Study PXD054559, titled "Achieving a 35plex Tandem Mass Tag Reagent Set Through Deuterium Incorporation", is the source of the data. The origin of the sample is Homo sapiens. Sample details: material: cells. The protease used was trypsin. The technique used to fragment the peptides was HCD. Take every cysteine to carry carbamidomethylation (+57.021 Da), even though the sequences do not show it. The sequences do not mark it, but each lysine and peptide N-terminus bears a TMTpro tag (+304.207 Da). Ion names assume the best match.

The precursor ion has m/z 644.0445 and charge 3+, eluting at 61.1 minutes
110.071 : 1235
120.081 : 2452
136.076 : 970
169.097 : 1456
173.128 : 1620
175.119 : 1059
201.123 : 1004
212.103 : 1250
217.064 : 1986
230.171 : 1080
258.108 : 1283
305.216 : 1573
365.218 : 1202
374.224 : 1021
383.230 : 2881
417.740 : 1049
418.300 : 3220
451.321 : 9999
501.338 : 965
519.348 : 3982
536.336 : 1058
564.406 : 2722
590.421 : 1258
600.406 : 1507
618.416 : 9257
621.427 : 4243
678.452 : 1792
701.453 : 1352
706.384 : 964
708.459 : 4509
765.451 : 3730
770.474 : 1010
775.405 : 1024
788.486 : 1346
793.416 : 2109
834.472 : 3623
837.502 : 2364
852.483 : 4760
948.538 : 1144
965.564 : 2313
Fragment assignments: y(1) 451.32, y(2) 564.41, y(3) 621.43, y(4) 708.46, y(5) 837.50, b(1) 418.30, b(2) 519.35, b(3) 618.42, b(4) 765.45, b(5) 852.48, b(6) 965.56, y(6)-NH3 948.54, b(2)-H2O 501.34, b(3)-H2O 600.41, b(4)-CH4SO 701.45, b(5)-CH4SO 788.49, b(5)-H2O 834.47, a(3) 590.42, int TV-CO 173.13, int TV 201.12, int QE 258.11, intact tag 305.22
Plausible peptides:
1) LTVM[Oxidation]SLQESGLK - 0.99
Formula: C72[13C]14H150N16[15N]4O26S
Monoisotopic mass: 1929.1102 Da
Bonds covered: 11 of 11
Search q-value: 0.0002
Protein's organism: Homo sapiens
Precursor neutral mass: 1929.112 Da
Order not fixed by the main ion series: none